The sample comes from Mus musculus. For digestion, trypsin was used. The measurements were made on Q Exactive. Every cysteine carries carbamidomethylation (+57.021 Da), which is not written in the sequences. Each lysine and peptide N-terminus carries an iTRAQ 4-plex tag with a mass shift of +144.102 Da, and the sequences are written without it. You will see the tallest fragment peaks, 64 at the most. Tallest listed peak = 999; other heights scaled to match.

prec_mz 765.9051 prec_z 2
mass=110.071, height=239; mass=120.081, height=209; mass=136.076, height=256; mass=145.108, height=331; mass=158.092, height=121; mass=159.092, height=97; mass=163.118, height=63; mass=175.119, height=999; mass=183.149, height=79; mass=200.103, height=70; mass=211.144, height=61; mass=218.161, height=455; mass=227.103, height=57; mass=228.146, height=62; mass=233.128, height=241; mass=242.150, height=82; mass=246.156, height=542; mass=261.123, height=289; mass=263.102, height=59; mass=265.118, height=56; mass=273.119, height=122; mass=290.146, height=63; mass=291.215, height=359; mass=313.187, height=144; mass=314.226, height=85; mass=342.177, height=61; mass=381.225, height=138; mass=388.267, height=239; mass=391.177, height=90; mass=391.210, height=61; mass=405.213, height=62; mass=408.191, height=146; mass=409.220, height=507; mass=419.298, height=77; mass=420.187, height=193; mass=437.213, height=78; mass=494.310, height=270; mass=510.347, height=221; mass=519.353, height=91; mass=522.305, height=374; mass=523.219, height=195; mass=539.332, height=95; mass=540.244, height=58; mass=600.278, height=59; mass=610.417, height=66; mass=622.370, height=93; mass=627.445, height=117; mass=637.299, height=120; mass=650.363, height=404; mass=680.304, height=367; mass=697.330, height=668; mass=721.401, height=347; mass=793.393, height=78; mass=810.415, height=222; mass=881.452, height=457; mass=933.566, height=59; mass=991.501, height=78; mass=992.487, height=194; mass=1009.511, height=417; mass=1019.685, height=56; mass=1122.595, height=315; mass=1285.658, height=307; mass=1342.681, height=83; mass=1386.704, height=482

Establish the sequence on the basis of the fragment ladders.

The precursor ion at m/z 765.9051 carries charge 2+, so its neutral mass is 1529.796 Da.

Beginning at water plus a proton (19.018), read the y ions from the C-terminus:
y1 175.119: +156.101 = R
y2 290.146: +115.027 = D
y3 437.213: +147.067 = F
y4 600.278: +163.065 = Y
y5 697.330: +97.052 = P
y6 810.415: +113.085 = L/I
y7 881.452: +71.037 = A
y8 1009.511: +128.059 = Q
y9 1122.595: +113.084 = L/I
y10 1285.658: +163.063 = Y
Delta (MH+ - last y): 245.14 = T with the terminal +144.10

The b series goes from the N-terminus, and its starting value is a proton (1.007):
b1 246.156: +245.149 = T with the terminal +144.10
b2 409.220: +163.064 = Y
b3 522.305: +113.085 = L/I
b4 650.363: +128.058 = Q
b5 721.401: +71.038 = A

Match = TYLQALPYFDR, mass (calc.) = 1529.800 Da. The steps do not tell L from I, so the letters chosen there are not shown by the ladders.

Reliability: near certain
Ion assignments: y1 = 175.119, y2 = 290.146, y3 = 437.213, y4 = 600.278, y5 = 697.330, y6 = 810.415, y7 = 881.452, y8 = 1009.511, y9 = 1122.595, y10 = 1285.658, b1 = 246.156, b2 = 409.220, b3 = 522.305, b4 = 650.363, b5 = 721.401, y1-NH3 = 158.092, y2-NH3 = 273.119, y3-NH3 = 420.187, y5-NH3 = 680.304, y6-NH3 = 793.393, y8-H2O = 991.501, y8-NH3 = 992.487, b2-H2O = 391.210, a1 = 218.161, a2 = 381.225, a3 = 494.310, a4 = 622.370, internal-LP-CO = 183.149, internal-QA = 200.103, internal-LP = 211.144, internal-PY-CO = 233.128, internal-LQ = 242.150, internal-PY = 261.123, internal-FD = 263.102, internal-LQA = 313.187, internal-YLQ = 405.213, internal-PYF = 408.191, internal-PYFD = 523.219, Imm-F = 120.081, Imm-Y = 136.076, tag ion = 145.108